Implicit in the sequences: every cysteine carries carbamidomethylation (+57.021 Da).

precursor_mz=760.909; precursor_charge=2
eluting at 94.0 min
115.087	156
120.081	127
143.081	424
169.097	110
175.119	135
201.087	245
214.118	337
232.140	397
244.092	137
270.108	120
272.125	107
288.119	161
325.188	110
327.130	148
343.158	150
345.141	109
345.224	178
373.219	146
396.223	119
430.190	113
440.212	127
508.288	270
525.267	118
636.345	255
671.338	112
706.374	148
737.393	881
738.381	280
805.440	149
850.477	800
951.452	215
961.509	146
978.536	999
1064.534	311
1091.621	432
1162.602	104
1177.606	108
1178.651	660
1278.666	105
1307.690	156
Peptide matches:
1. AAAESLQLTQYLGR, probability 99%
Chemical formula: C66H109N19O22 | Share of listed intensity explained: 74% | Cleavages seen: 12 of 13 | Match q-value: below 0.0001 | Residues the ladder does not order: none
Peak identities:
* 115.09 = a2
* 143.08 = b2
* 175.12 = y1
* 201.09 = int(AE)
* 214.12 = b3
* 232.14 = y2
* 270.11 = int(AES-H2O)
* 272.13 = int(AAE)
* 288.12 = int(AES)
* 343.16 = b4
* 345.22 = y3
* 430.19 = b5
* 508.29 = y4
* 525.27 = b6-H2O
* 636.35 = y5
* 671.34 = b7
* 737.39 = y6
* 850.48 = y7
* 961.51 = y8-NH3
* 978.54 = y8
* 1091.62 = y9
* 1178.65 = y10
* 1307.69 = y11

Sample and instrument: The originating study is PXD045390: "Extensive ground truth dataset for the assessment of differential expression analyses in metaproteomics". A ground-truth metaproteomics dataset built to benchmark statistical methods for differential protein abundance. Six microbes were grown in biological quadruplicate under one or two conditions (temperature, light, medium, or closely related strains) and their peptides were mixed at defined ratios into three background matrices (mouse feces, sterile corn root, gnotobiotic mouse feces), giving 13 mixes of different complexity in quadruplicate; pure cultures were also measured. enzyme=trypsin. The measurements used Orbitrap Exploris 480 as the mass spectrometer and HCD for fragmentation.